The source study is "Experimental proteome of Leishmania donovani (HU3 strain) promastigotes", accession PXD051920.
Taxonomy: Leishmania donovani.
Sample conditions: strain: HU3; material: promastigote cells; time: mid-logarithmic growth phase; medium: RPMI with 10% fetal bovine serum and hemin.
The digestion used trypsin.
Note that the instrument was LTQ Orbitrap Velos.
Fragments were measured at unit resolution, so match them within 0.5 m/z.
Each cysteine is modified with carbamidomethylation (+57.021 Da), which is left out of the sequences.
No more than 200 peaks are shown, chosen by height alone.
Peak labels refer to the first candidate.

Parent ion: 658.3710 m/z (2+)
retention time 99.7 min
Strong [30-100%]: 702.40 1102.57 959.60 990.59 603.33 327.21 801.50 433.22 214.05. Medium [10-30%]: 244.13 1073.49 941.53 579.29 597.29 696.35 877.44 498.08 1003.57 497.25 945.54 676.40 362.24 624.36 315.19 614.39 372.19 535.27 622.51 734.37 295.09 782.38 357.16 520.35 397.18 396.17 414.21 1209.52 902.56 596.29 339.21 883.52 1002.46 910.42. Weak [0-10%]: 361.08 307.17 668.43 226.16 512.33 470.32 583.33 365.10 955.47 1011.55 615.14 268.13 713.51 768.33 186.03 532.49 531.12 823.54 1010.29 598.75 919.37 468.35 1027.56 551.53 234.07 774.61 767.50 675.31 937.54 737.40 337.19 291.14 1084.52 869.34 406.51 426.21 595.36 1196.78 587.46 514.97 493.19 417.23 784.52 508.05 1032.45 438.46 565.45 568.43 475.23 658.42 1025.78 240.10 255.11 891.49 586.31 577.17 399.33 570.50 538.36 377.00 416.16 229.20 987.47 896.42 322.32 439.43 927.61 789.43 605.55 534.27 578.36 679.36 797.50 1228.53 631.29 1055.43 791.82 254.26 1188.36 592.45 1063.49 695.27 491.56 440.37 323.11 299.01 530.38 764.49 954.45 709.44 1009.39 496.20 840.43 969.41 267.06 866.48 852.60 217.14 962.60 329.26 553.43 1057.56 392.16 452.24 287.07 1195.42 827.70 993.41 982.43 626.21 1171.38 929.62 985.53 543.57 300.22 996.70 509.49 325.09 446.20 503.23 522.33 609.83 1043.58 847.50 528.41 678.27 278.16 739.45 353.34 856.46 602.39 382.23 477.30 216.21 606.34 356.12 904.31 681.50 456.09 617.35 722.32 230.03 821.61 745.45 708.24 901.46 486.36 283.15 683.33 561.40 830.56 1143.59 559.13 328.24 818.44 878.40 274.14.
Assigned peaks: y2 +SK (234.07), y3 +G (291.14), y4 +A (362.24), y5 +A (433.22), y7 +AV (603.33), y8 +V (702.40), y9 +V (801.50), y10 +T (902.56), y11 +G (959.60), y12 +E[+14.0157] (1102.57), b2 +VN (214.05), b3 +E[+14.0157] (357.16), b4 +G (414.21), b6 +TV (614.39), b7 +V (713.51), b9 +AV (883.52), b10 +A (954.45), y3-NH3 (274.14), y11-H2O (941.53), b3-H2O (339.21), b4-H2O (396.17), b4-NH3 (397.18), b5-H2O (497.25), b6-H2O (596.29), b6-NH3 (597.29), b7-NH3 (696.35), b9-NH3 (866.48)
Rank 1: VNE[+14.0157]GTVVAVAAGSK, probability 90%
Modifications: methylation on E3
Formula: C56H98N16O20
Intensity explained: 37%
Cleavages seen: 10 of 13
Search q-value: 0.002
Order taken from the database: V1-N2, A8-V9, S13-K14